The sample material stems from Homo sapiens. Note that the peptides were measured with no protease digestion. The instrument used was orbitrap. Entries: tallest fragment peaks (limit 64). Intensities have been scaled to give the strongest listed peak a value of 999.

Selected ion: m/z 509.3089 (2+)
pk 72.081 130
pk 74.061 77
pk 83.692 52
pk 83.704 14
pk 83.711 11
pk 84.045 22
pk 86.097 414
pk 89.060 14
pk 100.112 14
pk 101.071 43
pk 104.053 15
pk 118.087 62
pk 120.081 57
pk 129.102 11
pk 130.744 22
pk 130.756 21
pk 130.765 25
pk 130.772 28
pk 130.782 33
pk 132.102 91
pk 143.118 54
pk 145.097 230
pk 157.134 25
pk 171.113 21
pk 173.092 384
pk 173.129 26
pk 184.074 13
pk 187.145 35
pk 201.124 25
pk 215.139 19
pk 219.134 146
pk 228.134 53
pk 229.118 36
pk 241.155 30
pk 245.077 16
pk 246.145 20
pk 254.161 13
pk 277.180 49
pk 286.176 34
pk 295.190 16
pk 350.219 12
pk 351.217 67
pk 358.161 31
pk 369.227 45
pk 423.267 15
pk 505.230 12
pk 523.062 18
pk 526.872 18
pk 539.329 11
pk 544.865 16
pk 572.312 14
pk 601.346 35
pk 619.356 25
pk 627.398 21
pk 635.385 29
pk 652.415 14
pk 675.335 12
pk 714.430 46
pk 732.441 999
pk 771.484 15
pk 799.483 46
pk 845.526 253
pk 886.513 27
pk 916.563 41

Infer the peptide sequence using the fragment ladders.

Since the precursor at m/z 509.3089 has charge 2+, its neutral mass is 1016.603 Da.

The y series goes from the C-terminus, and its starting value is water plus a proton (19.018):
y1 132.102: +113.084 = L/I
y2 219.134: +87.032 = S
y ion 635.385: +416.251 = residues not identified by this step
y ion 732.441: +97.056 = P
y ion 845.526: +113.085 = L/I
y ion 916.563: +71.037 = A
Gap between the last y ion and the whole peptide (MH+): 101.05 = T

b ladder, starting at 1.007 for a proton, read from the N-terminus:
b2 173.092: +172.085 = a mass that would fit A + T
b3 286.176: +113.084 = L/I
b5 539.329: +253.153 = a mass that would fit P + R
b6 652.415: +113.086 = L/I
b7 799.483: +147.068 = F
b8 886.513: +87.030 = S
Between the last b ion and the whole peptide (MH+ - H2O): 113.09 = L/I

From b 539.329, y 635.385 and the neutral mass: 156.10 = R

Matched to TALPRIFSL, 1016.602 Da calc. The ladders do not distinguish L from I.

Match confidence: confident, 99%
Matched peaks: y1 132.102, y2 219.134, y5 635.385, y6 732.441, y7 845.526, y7++ 423.267, y8 916.563, b2 173.092, b3 286.176, b5 539.329, b6 652.415, b7 799.483, b8 886.513, y2-H2O 201.124, y6-H2O 714.430, a1 74.061, a2 145.097, a7 771.484, internal PR 254.161, internal PRIFS 601.346, L/I immonium 86.097, F immonium 120.081